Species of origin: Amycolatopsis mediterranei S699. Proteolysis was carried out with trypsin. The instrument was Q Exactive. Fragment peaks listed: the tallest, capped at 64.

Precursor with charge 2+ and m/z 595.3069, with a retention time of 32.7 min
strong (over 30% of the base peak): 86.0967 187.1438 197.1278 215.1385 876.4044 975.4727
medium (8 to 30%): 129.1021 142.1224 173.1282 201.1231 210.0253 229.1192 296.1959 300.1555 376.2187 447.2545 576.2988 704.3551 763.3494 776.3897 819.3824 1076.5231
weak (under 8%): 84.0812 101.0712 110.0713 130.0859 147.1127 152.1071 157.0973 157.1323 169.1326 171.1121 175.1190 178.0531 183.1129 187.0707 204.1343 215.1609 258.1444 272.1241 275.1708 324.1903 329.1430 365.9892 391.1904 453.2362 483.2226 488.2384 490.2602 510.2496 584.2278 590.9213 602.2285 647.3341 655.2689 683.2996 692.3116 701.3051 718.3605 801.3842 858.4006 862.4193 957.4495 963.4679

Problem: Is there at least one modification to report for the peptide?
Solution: No modification to report.

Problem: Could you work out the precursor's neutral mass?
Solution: 1188.599 Da, from (m/z − 1.00728) × 2.

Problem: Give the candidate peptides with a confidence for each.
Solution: ITVGDGAEATAGK - secure, 99%

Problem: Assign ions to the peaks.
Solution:
K-NH3 immonium 84.0812
L/I immonium 86.0967
y(1)-H2O 129.1021
y(1)-NH3 130.0859
y(1) 147.1127
internal VG 157.0973
internal TV-CO 173.1282
internal TV-H2O 183.1129
a(2) 187.1438
b(2)-H2O 197.1278
internal TV 201.1231
y(2) 204.1343
b(2) 215.1385
y(3)-NH3 258.1444
internal VGD 272.1241
y(3) 275.1708
b(3)-H2O 296.1959
internal VGDG 329.1430
y(4) 376.2187
y(5) 447.2545
y(11)²⁺ 488.2384
y(6) 576.2988
y(7) 647.3341
y(8) 704.3551
y(9) 819.3824
y(10)-H2O 858.4006
y(10) 876.4044
y(11) 975.4727
y(12) 1076.5231

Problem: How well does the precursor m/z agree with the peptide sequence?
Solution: Expected m/z 595.3066; deviation +0.5 ppm.

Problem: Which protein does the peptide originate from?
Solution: Peptidyl-prolyl cis-trans isomerase (RAM_00300, A0A9R0NQ42), residues 24 to 36.

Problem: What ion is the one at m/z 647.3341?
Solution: Ion: y(7). m/z: 647.3341. Corresponds to the last 7 residues (AEATAGK), charge 1+.